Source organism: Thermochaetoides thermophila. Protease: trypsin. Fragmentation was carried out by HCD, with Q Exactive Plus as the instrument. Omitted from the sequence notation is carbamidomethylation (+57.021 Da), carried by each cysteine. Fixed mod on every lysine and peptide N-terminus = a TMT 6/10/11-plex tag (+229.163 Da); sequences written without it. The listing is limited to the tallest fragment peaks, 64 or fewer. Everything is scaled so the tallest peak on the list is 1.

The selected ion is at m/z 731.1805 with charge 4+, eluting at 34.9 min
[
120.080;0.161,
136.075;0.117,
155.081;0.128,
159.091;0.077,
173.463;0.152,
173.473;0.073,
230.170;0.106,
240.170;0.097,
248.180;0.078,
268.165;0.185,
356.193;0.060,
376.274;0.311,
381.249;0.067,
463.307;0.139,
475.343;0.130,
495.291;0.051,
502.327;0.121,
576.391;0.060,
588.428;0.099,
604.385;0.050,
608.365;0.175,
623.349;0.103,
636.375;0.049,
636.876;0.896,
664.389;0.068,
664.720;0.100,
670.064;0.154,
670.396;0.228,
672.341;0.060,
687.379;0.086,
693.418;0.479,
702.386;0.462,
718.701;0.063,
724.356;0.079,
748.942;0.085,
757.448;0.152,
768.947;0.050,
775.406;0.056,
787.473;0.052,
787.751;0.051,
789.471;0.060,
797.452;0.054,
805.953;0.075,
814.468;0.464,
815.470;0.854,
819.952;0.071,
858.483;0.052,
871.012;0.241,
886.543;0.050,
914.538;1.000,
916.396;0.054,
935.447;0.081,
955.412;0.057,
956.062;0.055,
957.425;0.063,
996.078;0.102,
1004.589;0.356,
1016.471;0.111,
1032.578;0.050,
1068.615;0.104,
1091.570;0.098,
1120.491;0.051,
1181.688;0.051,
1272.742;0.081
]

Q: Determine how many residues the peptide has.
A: It contains 23 residues.

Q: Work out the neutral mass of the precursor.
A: In daltons, 2920.693, from (m/z − 1.00728) × 4.

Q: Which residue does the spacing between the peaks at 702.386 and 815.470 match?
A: Gap: 113.084 | Match: leucine or isoleucine (L/I) | Residue mass: 113.084

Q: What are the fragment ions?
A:
155.081 → int. PG
230.170 → whole tag
268.165 → int. PGI
356.193 → int. LNQ
376.274 → y_1
381.249 → int. PGIL
495.291 → int. PGILN
502.327 → y_7++
608.365 → y_9++
623.349 → int. PGILNQ
636.876 → y_10++
670.064 → y_17+++
670.396 → y_17+++ 13C
693.418 → y_11++
702.386 → b_4
757.448 → y_12++
787.473 → a_5
797.452 → b_5-H2O
805.953 → y_13-NH3++
814.468 → y_13++
815.470 → b_5
871.012 → y_14++
886.543 → a_6
914.538 → b_6
956.062 → y_16++
996.078 → y_17-NH3++
1004.589 → y_17++
1068.615 → b_8
1181.688 → b_9
1272.742 → y_10

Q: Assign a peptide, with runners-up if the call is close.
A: ELTELVPGILNQLGPDSLASLRK [0.99]

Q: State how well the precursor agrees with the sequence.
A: Calculation gives m/z 731.1824, hence an error of -2.5 ppm.

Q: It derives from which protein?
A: Nascent polypeptide-associated complex subunit beta (CTHT_0014390, G0S1Q0, Chaetomium thermophilum), residues 133 to 155.

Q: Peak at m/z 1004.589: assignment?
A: m/z 1004.589 is y_17++: the last 17 residues (PGILNQLGPDSLASLRK), charge 2+.